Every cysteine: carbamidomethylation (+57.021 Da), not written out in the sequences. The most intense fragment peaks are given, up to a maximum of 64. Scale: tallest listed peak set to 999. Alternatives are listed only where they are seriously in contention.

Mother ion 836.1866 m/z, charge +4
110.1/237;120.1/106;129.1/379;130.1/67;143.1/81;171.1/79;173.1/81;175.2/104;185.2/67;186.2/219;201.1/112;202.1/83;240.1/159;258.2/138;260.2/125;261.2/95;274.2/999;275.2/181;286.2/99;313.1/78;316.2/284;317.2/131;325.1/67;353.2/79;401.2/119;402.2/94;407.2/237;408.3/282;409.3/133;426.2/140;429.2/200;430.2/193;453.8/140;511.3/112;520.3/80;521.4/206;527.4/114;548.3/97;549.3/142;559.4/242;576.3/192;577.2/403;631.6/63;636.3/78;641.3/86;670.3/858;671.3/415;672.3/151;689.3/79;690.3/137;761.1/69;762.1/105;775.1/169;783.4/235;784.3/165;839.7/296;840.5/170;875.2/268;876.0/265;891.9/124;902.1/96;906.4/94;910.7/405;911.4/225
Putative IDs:
1. ERPQPVQAFSSALHEAAPSQLEGKLPSPDVR (confidence 90%)
Elemental formula: C146H233N43O47; Error: +0.3 ppm; Bonds covered: 14 of 30; Precursor neutral mass: 3340.717 Da; Order not fixed by the main ion series: E1-R2, P3-Q4, P5-A8, S10-H14, P18-L21, E22-G23, P26-D29
Peak annotations: 110.1 = immonium H, 120.1 = immonium F, 175.2 = y1+, 258.2 = a2+, 274.2 = y2+, 286.2 = b2+, 453.8 = b8++, 511.3 = b4+, 527.4 = b9++, 549.3 = y10++, 670.3 = y6+, 671.3 = y6+ 13C, 689.3 = b6-H2O+, 690.3 = b6-NH3+, 762.1 = y14++, 775.1 = b14++, 783.4 = y7+, 839.7 = b15++, 875.2 = b16++, 906.4 = b8+, 910.7 = b17++, 911.4 = y8+

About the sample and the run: Protein digestion was performed with trypsin. Which instrument? Orbitrap Fusion Lumos. Expect fragment mass errors of up to 0.5 m/z.